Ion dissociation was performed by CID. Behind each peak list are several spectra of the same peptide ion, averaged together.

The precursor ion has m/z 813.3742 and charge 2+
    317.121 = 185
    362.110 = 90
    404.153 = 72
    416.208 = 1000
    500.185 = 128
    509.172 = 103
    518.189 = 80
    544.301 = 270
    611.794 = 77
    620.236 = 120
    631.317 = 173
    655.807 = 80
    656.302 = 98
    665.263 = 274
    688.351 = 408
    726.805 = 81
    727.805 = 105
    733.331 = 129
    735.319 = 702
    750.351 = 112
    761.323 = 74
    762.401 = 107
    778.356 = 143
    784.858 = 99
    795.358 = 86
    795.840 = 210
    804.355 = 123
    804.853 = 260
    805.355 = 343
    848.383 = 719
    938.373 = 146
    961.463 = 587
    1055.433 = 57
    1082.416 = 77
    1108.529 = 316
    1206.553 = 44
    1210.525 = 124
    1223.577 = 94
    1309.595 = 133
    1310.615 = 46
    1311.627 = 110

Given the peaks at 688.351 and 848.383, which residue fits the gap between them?
Gap 160.032: cysteine (C) with carbamidomethylation, residue mass 160.031.

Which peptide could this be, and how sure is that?
* GVC(cam)SNFLC(cam)GSKPGDK (confidence 0.99)

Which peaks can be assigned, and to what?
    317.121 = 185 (b3)
    362.110 = 90 (internal-C(cam)SN)
    404.153 = 72 (b4)
    416.208 = 1000 (y4)
    500.185 = 128 (b5-H2O)
    509.172 = 103 (internal-C(cam)SNF)
    518.189 = 80 (b5)
    544.301 = 270 (y5)
    611.794 = 77 (y11++)
    620.236 = 120 (?)
    631.317 = 173 (?)
    655.807 = 80 (?)
    656.302 = 98 (?)
    665.263 = 274 (b6)
    688.351 = 408 (y7)
    726.805 = 81 (y13-NH3++)
    727.805 = 105 (?)
    733.331 = 129 (?)
    735.319 = 702 (y13++)
    750.351 = 112 (a7)
    761.323 = 74 (b7-NH3)
    762.401 = 107 (?)
    778.356 = 143 (b7)
    784.858 = 99 (y14++)
    795.358 = 86 (?)
    795.840 = 210 (?)
    804.355 = 123 (precursor-H2O++)
    804.853 = 260 (precursor-NH3++)
    805.355 = 343 (precursor-NH3++ M+1)
    848.383 = 719 (y8)
    938.373 = 146 (b8)
    961.463 = 587 (y9)
    1055.433 = 57 (?)
    1082.416 = 77 (b10)
    1108.529 = 316 (y10)
    1206.553 = 44 (?)
    1210.525 = 124 (b11)
    1223.577 = 94 (?)
    1309.595 = 133 (y12)
    1310.615 = 46 (y12 M+1)
    1311.627 = 110 (?)

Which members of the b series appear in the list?
b3, b4, b5, b6, b7, b8, b10 and b11.

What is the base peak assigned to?
That's y4 at m/z 416.208, in other words the last 4 residues (PGDK), charge 1+.

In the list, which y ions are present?
y4, y5, y7, y8, y9, y10, y11, y12, y13 and y14.